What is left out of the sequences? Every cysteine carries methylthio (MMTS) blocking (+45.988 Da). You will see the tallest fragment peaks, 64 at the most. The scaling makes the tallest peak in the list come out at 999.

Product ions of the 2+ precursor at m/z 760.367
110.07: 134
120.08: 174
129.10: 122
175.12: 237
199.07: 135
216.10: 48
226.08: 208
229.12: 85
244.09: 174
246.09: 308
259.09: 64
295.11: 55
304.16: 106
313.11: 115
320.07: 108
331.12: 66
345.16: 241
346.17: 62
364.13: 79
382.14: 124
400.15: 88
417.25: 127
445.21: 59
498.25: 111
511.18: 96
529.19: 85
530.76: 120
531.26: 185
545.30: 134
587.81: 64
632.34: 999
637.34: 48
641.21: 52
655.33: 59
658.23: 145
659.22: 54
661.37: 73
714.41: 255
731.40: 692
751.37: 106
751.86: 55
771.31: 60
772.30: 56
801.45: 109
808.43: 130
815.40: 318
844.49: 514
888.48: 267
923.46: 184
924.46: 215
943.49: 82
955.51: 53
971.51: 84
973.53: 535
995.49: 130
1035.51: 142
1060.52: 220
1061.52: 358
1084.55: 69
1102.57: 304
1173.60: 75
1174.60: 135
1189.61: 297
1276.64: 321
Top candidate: ENSSEELVSQLER
Conf.: almost certain
Mods: none; Elemental formula: C61H102N18O27; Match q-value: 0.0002; Protein match: ATP-binding cassette sub-family C member 6 (Abcc6, O88269); Species: Rattus norvegicus; Measured neutral mass: 1518.719 Da; Order taken from the database: E1-N2
Peak identities: y1 (175.12); a2 (216.10); b2-H2O (226.08); b2 (244.09); int(EE) (259.09); y2 (304.16); b3-H2O (313.11); b3 (331.12); b4-H2O (400.15); y3 (417.25); b5-H2O (529.19); y4 (545.30); y5 (632.34); b6-H2O (658.23); b6-NH3 (659.22); y6 (731.40); b7-H2O (771.31); b7-NH3 (772.30); y7 (844.49); y8-H2O (955.51); y8 (973.53); y9-H2O (1084.55); y9 (1102.57); y10 (1189.61); y11 (1276.64)

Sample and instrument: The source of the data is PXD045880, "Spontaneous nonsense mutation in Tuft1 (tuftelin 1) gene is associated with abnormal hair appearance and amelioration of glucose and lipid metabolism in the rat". The origin of the sample is Rattus norvegicus. The study asks how a spontaneous nonsense mutation in the Tuft1 gene, found in the BXH6 recombinant inbred rat strain, affects glucose and lipid metabolism. Liver proteomes of four wild-type and four Tuft1 mutant BXH6 rats were compared by label-free DDA proteomics. Recorded for this sample: strain: BXH6 recombinant inbred; material: liver; genotype: wild type. Digestion was done with trypsin. Instrument = Orbitrap Exploris 480; fragmentation = HCD.